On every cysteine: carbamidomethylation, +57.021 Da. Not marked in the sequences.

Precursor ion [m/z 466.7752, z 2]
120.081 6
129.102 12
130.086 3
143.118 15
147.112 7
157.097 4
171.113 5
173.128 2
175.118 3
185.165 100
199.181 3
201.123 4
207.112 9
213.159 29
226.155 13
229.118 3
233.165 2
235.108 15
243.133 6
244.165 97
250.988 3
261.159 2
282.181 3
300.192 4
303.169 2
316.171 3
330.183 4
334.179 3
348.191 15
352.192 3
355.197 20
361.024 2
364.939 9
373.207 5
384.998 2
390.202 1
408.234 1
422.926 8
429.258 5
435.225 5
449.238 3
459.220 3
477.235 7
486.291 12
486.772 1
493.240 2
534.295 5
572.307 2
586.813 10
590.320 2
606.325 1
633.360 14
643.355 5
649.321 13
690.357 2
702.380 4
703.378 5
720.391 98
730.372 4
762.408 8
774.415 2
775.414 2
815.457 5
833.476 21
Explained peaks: immonium F 120.081, y1-H2O 129.102, y1-NH3 130.086, y1 147.112, internal LS-CO 173.128, a2 185.165, internal LS 201.123, internal SF-CO 207.112, b2 213.159, y2-H2O 226.155, internal FL-CO 233.165, internal SF 235.108, internal LE 243.133, y2 244.165, internal FL 261.159, b3-H2O 282.181, b3 300.192, internal LSF-H2O 330.183, internal LSF 348.191, y3-H2O 355.197, y3 373.207, internal FLE 390.202, y7-H2O++ 408.234, internal SFLE 477.235, y4 486.291, y5 633.360, y6-H2O 702.380, y6 720.391, y7-H2O 815.457, y7 833.476
Hits:
  VLSFLEPK	0.99
Modifications: none; Chemical formula: C45H73N9O12; Calculated monoisotopic mass: 931.5379 Da; Intensity explained: 78%; Source protein: F-box/WD repeat-containing protein 7 (FBXW7, Q969H0); Observed mass: 931.536 Da; Residues the ladder does not order: none

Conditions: The sample was obtained from Homo sapiens. Ion dissociation was performed by HCD.